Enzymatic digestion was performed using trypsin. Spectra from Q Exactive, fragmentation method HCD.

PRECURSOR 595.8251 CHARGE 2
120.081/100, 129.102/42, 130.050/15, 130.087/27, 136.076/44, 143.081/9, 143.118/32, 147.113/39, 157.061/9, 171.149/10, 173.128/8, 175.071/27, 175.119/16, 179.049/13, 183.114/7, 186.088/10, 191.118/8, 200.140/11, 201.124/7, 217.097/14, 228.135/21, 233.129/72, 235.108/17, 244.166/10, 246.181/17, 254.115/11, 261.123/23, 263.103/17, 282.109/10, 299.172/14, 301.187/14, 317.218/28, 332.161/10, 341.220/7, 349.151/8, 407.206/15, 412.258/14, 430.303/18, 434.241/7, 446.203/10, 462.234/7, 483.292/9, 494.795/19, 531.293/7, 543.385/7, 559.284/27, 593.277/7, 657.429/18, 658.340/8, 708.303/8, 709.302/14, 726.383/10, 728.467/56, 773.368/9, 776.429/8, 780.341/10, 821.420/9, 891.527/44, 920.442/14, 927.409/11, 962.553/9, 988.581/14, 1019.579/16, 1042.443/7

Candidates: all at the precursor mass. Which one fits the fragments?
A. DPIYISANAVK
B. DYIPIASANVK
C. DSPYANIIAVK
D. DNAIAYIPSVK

C

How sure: near certain
Marked peaks:
ion	m/z
y7	728.467
imm(Y)	136.076
y8	891.527
y1-H2O	129.102
y1	147.113
y3	317.218
y1-NH3	130.087
int(PYANI)	559.284
a2	175.071
y9++	494.795
y4	430.303
y6	657.429
y2	246.181
int(ANII)	412.258
y9	988.581
int(ANI)	299.172
b3-H2O	282.109
int(PYAN)	446.203
int(PYA)	332.161
int(YAN)	349.151
int(NII)	341.220
int(YANI)	462.234
y5	543.385